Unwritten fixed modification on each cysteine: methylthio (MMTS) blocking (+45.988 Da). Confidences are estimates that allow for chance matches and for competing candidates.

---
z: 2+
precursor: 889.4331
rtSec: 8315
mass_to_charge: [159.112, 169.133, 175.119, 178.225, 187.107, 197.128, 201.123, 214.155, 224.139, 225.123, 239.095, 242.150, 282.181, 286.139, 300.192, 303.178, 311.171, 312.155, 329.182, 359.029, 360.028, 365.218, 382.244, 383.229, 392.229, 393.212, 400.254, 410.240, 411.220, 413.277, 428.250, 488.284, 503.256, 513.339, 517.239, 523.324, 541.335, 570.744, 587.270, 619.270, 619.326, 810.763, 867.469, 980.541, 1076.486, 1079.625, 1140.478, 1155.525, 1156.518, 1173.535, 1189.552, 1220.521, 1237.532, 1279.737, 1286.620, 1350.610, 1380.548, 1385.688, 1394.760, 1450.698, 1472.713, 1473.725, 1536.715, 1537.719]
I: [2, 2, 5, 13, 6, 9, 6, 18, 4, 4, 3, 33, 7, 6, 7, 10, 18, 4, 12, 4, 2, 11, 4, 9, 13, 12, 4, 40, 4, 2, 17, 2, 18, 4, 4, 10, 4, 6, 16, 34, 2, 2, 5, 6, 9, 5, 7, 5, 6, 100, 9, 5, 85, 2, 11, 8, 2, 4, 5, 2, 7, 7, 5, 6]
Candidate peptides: {"QLSVIPPM[Oxidation]MFDAEQR": 0.50, "QLSVIPPMM[Oxidation]FDAEQR": 0.45}
The peaks do not settle the modification site.
Source protein: Nuclear receptor corepressor 1 (Ncor1, Q60974); Location: 399-413
Fragment assignments, taking the likeliest candidate: 175.119 y1; 303.178 y2; 503.256 y4; 1140.478 y9; 570.744 y9^2+; 1237.532 y10; 619.270 y10^2+; 1350.610 y11; 1536.715 y13; 242.150 b2; 329.182 b3; 428.250 b4; 541.335 b5; 1076.486 y9-64; 1173.535 y10-64; 1286.620 y11-64; 1385.688 y12-64; 1472.713 y13-64; 224.139 b2-18; 225.123 b2-17; 311.171 b3-18; 312.155 b3-17; 410.240 b4-18; 411.220 b4-17; 523.324 b5-18; 214.155 a2; 400.254 a4; 513.339 a5; 159.112 int. SV-28; 187.107 int. SV; 201.123 int. LS; 282.181 int. LSV-18; 300.192 int. LSV; 413.277 int. LSVI; 1473.725 y13-64 13C; 1537.719 y13 13C
Probable second peptide in the scan: GLDVDSLVIEHIQVNK (2+), giving 286.139 b3; 488.284 y4; 587.270 b6; 867.469 y7; 1079.625 y9; 1279.737 y11; 1394.760 y12

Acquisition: The sample was obtained from Mus musculus. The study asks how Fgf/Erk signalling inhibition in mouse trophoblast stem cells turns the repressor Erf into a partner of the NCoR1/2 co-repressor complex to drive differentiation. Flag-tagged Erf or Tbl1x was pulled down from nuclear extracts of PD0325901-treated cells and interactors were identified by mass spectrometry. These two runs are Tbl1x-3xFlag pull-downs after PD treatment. The sample: strain: TSGFP trophoblast stem cell line; material: trophoblast stem cells; genotype: Tbl1x-3xFlag overexpression; treatment: PD0325901; dose: 3 µM; extract: anti-FLAG co-immunoprecipitation of nuclear extract, on-bead digest; method: Orbitrap Fusion Lumos. The proteins were cleaved with trypsin. Fragmentation type: HCD.